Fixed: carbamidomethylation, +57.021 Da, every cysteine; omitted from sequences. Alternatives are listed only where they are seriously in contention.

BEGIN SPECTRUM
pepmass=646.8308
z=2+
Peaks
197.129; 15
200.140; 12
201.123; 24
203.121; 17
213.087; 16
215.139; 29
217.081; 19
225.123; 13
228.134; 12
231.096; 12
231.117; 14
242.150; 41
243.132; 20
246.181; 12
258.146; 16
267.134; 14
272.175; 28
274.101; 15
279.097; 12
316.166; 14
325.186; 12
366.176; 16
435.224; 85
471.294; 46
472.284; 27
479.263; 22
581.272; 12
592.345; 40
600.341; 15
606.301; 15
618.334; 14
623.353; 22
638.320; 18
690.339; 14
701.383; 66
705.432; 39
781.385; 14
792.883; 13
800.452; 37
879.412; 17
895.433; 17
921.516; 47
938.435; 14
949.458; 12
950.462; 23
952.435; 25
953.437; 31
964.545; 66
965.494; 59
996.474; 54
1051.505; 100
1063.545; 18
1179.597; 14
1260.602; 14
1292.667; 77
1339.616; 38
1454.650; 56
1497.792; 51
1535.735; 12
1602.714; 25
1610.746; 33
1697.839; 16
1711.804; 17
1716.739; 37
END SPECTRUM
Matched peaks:
m/z 690.339: y6
m/z 952.435: y8 +FD
m/z 1051.505: y9 +V
m/z 242.150: b2 +LQ
m/z 581.272: y10-H2O^2+
m/z 225.123: b2-NH3
m/z 638.320: p-NH3^2+
m/z 953.437: y8 M+1
Candidates:
1) LQVFDEDTIGR (high)
Elemental formula: C56H89N15O20
Calculated mass: 1291.6408 Da
Precursor error: +4.8 ppm
Backbone bonds with an ion: 3 of 10
From protein: C2 domain-containing protein (NEMVEDRAFT_v1g206051, A7S352)
Position in protein: 106-116
Precursor neutral mass: 1291.647 Da
Order taken from the database: L1-Q2, F4-D5, E6-R11

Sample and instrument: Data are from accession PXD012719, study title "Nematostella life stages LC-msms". The material is from Nematostella vectensis. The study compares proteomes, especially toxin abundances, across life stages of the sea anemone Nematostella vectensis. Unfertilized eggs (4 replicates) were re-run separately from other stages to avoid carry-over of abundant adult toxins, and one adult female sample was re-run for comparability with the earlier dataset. Enzymatic digestion was performed using trypsin. Instrument used: Q Exactive. Where isotope peaks gave a fragment's charge, it was converted to its singly charged m/z.